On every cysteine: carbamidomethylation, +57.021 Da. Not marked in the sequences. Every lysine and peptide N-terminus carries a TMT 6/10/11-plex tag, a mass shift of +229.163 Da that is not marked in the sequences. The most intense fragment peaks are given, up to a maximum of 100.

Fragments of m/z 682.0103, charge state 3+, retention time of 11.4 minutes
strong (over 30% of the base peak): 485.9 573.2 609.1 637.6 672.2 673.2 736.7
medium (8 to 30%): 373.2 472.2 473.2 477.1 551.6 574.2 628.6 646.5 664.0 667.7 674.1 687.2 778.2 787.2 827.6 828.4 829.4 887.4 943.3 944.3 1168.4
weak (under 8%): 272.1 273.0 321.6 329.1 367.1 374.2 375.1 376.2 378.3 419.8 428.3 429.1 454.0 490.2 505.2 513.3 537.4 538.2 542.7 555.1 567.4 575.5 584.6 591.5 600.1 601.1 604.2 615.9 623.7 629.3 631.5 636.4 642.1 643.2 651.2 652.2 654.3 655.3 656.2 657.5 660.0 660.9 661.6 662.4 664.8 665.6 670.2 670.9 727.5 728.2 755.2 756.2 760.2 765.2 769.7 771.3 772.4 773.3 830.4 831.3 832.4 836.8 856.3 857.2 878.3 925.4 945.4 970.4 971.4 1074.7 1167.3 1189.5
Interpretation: HCDLTNMDGVVTVTPR
Probability: 99%
Runners-up: none
PTMs: only the fixed ones
Formula: C82[13C]4H143N24[15N]O28S2
Calculated monoisotopic mass: 2043.0080 Da
Error: +0.5 ppm
Share of listed intensity explained: 67%
From protein: Afadin (AFDN, P55196)
Residues: 449-464
Taxon: Homo sapiens
Precursor neutral mass: 2043.009 Da
Identified fragments:
272.1  y2
367.1  b1
373.2  y3
374.2  y3 13C
472.2  y4
485.9  b6 2+
551.6  b7 2+
573.2  y5
574.2  y5 13C
609.1  b8 2+
628.6  b9-H2O 2+ or b9-NH3 2+
637.6  b9 2+
642.1  b3
643.2  b3 13C
654.3  y6-H2O
672.2  y6
687.2  b10 2+
736.7  b11 2+
755.2  b4
771.3  y7
772.4  y7 13C
778.2  b12-NH3 2+ or b12-H2O 2+
787.2  b12 2+
827.6  b13-H2O 2+ or b13-NH3 2+
828.4  y8
829.4  y8 13C
856.3  b5
857.2  b5 13C
887.4  b14 2+
943.3  y9
970.4  b6

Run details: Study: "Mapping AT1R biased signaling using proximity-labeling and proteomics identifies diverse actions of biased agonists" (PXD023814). The sample was sourced from Homo sapiens. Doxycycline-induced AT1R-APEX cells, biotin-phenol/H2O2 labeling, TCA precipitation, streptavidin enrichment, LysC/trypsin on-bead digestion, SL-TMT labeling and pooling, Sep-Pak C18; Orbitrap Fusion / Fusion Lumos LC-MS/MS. Recorded for this sample: material: cells (streptavidin-enriched proximity-labeled proteins); genotype: doxycycline-inducible AT1R-APEX overexpression; extract: biotin-streptavidin enrichment; method: TMT multiplexed labeling, Orbitrap. Cleaved with trypsin. Fragmentation: CID. The fragment scans are low resolution (about ±0.5 m/z).